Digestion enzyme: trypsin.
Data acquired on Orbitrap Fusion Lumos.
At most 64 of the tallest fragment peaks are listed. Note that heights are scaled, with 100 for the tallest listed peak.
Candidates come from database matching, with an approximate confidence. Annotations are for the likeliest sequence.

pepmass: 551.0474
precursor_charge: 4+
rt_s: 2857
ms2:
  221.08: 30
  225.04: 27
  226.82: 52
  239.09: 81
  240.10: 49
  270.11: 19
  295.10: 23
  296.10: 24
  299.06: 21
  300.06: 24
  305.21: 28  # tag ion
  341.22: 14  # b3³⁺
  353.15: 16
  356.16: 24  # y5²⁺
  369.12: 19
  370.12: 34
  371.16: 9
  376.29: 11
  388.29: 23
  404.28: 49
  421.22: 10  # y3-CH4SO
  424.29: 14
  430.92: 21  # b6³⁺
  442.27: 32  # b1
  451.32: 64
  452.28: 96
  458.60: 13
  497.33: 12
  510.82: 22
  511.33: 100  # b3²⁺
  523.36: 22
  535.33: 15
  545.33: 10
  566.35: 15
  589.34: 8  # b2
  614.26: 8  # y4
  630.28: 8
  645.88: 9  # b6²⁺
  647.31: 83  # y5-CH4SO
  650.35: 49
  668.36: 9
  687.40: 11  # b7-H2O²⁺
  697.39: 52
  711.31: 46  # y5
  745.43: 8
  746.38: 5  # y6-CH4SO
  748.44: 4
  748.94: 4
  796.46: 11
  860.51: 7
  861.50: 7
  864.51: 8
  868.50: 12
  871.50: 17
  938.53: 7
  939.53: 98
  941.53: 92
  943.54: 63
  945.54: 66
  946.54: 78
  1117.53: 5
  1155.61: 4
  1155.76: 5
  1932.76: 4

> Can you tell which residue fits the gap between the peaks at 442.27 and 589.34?
For a gap of 147.07, the match is phenylalanine (F), with residue mass 147.07.

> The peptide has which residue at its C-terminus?
The residue is arginine (R).

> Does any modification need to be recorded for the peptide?
The answer is yes: a TMTpro tag on the N-terminus, a TMTpro tag on K3 and oxidation on M11.

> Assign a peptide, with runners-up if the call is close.
#1 (tmtpro)-HFK(tmtpro)PGDTVPEM(ox)YR [firm]

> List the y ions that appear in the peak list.
y4 and y5.